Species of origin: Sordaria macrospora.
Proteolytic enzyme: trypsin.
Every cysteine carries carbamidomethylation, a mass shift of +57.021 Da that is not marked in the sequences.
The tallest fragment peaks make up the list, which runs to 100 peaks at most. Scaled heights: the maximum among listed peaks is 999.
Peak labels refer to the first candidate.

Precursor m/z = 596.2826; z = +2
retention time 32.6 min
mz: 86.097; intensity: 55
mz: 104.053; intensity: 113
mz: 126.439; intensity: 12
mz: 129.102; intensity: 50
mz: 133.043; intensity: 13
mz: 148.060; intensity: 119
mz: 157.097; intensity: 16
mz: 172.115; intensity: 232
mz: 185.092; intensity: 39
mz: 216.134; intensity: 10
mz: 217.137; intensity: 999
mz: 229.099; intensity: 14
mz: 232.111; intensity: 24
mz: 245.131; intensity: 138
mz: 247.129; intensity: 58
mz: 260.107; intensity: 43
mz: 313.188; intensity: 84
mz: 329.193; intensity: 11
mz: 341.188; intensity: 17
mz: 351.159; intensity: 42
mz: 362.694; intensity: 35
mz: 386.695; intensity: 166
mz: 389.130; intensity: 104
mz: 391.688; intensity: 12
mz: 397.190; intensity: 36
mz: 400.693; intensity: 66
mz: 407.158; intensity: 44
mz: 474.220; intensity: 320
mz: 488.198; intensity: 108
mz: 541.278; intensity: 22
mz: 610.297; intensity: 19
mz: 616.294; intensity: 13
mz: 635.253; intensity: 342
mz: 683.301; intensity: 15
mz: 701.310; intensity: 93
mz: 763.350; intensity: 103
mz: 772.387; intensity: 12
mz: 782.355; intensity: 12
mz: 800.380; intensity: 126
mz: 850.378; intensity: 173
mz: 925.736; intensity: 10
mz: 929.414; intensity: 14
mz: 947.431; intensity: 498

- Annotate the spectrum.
  y1 (148.060), y2 (247.129), y3 (407.158), y5 (635.253), y6 (763.350), y7 (850.378), y8 (947.431), y8++ (474.220), b2 (245.131), y8-H2O (929.414), a2 (217.137), int(PS-CO) (157.097), int(PS) (185.092), int(SK) (216.134), int(PM) (229.099), int(CV-CO) (232.111), int(CV) (260.107), int(PSK) (313.188), int(PMC) (389.130), int(PMCV) (488.198), int(PSKPM) (541.278), int(PSKPMC) (701.310), Imm-L/I (86.097), Imm-M (104.053), Imm-C(cam) (133.043)

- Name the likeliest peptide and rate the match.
  MIPSKPMCVE
Posterior probability: 99%

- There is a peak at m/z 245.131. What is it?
  At m/z 245.131 the ion is b2, which denotes the first 2 residues (MI), charge 1+.